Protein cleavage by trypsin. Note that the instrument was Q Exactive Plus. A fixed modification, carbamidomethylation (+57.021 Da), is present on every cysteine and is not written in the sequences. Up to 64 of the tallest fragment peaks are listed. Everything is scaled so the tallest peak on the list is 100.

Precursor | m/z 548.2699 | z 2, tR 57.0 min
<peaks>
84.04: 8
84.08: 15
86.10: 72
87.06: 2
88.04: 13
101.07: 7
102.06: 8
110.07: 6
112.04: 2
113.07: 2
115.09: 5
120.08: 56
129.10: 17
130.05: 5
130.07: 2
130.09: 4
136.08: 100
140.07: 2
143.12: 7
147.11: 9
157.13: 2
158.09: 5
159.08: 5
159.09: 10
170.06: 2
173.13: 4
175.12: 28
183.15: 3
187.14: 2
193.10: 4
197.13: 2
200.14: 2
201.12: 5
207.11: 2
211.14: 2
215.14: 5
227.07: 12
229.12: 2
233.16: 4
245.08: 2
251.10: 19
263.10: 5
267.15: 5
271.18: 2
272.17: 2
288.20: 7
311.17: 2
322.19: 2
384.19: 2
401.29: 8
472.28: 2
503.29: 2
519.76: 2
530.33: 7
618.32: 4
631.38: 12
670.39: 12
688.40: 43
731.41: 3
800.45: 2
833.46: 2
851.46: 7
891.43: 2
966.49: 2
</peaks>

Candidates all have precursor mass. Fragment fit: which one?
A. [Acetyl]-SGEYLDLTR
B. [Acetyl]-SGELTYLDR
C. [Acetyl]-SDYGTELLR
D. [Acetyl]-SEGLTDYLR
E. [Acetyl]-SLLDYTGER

C
b and y ion matches: 3 for A, 3 for B, 10 for C, 4 for D and 3 for E.

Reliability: firm
Fragment matches: 136.08 -> immonium Y | 86.10 -> immonium L/I | 688.40 -> y6 | 175.12 -> y1 | 88.04 -> immonium D | 227.07 -> b2-H2O | 670.39 -> y6-H2O | 631.38 -> y5 | 401.29 -> y3 | 84.04 -> immonium E-H2O | 102.06 -> a1 | 530.33 -> y4 | 288.20 -> y2 | 851.46 -> y7 | 159.08 -> int(GT) | 130.05 -> b1 | 158.09 -> y1-NH3 | 966.49 -> y8 | 245.08 -> b2 | 271.18 -> y2-NH3 | 833.46 -> y7-H2O